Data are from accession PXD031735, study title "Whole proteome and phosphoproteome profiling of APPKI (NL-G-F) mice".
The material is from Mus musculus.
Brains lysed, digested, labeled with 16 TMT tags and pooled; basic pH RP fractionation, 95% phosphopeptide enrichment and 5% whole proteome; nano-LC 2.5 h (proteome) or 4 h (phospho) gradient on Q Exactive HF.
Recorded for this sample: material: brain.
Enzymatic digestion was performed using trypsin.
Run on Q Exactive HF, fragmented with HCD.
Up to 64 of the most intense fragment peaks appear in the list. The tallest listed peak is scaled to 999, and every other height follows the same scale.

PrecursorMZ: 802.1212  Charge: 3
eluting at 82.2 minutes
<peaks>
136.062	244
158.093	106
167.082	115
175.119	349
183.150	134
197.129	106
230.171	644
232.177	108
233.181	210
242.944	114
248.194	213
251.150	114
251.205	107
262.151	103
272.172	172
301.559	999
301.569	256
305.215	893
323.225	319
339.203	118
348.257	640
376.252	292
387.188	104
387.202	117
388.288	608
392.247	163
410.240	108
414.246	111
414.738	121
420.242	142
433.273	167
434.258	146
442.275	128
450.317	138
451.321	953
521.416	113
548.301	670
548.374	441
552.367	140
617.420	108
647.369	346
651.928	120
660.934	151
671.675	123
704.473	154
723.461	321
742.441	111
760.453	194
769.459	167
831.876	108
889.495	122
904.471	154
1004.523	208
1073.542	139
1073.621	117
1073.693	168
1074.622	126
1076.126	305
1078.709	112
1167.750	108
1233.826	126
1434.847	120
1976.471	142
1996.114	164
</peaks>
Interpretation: [TMTpro]-AGDVLEDS[Phospho]PK[TMTpro]RPK[TMTpro]
Probability: 99%
PTMs: a TMTpro tag on the N-terminus, phosphorylation on S8, a TMTpro tag on K10 and a TMTpro tag on K13 | Chemical formula: C84[13C]21H178N21[15N]6O33P | Monoisotopic mass: 2403.3345 Da | Mass error: +3.0 ppm | Explained intensity: 40% | Bond coverage: 11 of 12 | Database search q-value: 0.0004 | Protein: Hepatoma-derived growth factor (Hdgf, P51859) | Species: Mus musculus | Neutral mass: 2403.342 Da | Order not shown by the fragments: P9-K10
Peaks accounted for: 305.215 (whole tag), 348.257 (a1), 376.252 (b1), 433.273 (b2), 451.321 (y1), 548.301 (b3), 548.374 (y2), 617.420 (y5 2+), 647.369 (b4), 651.928 (y6-H3PO4 2+), 704.473 (y3), 742.441 (b5-H2O), 760.453 (b5), 769.459 (prec-H3PO4 3+), 889.495 (b6), 1004.523 (b7), 1073.542 (b8-H3PO4), 1233.826 (y5)